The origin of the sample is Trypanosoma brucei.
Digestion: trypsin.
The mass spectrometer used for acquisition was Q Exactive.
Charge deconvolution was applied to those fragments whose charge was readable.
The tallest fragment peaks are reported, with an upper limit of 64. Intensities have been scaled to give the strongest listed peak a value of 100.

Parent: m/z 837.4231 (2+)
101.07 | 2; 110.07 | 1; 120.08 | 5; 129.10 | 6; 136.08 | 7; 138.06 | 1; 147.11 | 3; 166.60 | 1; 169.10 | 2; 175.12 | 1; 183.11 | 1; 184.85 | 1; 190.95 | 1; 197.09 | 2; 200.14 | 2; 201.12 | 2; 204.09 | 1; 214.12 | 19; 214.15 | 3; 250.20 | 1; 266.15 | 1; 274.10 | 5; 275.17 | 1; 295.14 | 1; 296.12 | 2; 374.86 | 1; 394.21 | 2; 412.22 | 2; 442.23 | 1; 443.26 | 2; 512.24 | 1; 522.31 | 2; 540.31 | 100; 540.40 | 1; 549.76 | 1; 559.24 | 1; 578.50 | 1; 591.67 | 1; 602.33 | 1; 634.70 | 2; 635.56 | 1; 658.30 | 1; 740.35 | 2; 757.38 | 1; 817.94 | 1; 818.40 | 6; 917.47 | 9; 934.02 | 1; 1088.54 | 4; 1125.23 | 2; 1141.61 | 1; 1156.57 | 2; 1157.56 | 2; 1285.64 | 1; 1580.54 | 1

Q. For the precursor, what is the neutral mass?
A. 1672.832 Da, where the mass equals 2 times (m/z − 1.00728).

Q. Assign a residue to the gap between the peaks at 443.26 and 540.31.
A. Gap of 97.05 observed, consistent with residue mass 97.05 for proline (P).

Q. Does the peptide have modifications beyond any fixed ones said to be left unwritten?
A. No reportable modification.

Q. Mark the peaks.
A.
ion	m/z
y1	147.11
y2	275.17
y4	443.26
y5	540.31
y7	818.40
y8	917.47
b2	214.12
b4	442.23
b6	658.30
b7	757.38
y1-H2O	129.10
b2-NH3	197.09
b7-NH3	740.35
internal PA	169.10
internal TV-H2O	183.11
internal TV	201.12
internal PPA	266.15
internal PPAQ	394.21
imm. Q	101.07
imm. Y	136.08

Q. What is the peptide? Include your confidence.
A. VNIDDTVVYDPPAQK
Est. probability: 0.99

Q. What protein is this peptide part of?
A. Cation-transporting ATPase, putative (Tb08.12O16.210, Q57YG5), residues 555 to 569.

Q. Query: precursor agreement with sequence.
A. The computed m/z is 837.4227; the error is therefore +0.5 ppm.